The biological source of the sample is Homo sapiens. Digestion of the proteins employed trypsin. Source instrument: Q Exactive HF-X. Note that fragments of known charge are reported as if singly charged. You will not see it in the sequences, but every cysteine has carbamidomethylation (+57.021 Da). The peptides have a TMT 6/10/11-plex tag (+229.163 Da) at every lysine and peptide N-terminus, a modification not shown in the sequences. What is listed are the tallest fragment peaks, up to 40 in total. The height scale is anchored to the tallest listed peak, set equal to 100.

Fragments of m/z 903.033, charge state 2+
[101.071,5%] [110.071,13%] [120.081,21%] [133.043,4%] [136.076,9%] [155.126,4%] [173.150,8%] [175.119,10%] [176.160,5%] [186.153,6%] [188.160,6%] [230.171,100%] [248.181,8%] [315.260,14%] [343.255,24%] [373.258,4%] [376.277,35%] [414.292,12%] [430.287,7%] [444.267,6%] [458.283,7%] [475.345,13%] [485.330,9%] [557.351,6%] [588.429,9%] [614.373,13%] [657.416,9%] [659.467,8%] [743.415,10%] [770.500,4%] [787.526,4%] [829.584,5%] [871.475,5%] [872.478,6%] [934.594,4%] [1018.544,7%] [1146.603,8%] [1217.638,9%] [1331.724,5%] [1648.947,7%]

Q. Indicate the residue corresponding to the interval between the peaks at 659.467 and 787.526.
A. The spacing of 128.059 matches glutamine (Q), whose residue mass is 128.059.

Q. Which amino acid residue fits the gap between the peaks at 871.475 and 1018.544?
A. The interval measures 147.069 and matches phenylalanine (F), residue mass 147.068.

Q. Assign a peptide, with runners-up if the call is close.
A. LAAEEQFQALVK - confident, 99%

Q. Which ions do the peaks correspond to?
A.
y1	376.28
y2	475.35
y3	588.43
y4	659.47
y5	787.53
y6	934.59
b1	343.26
b2	414.29
b3	485.33
b4	614.37
b5	743.42
b6	871.48
b7	1018.54
b8	1146.60
b9	1217.64
y5-17	770.50
a1	315.26
imm Q	101.07
imm F	120.08
whole tag	230.17
b6 isotope	872.48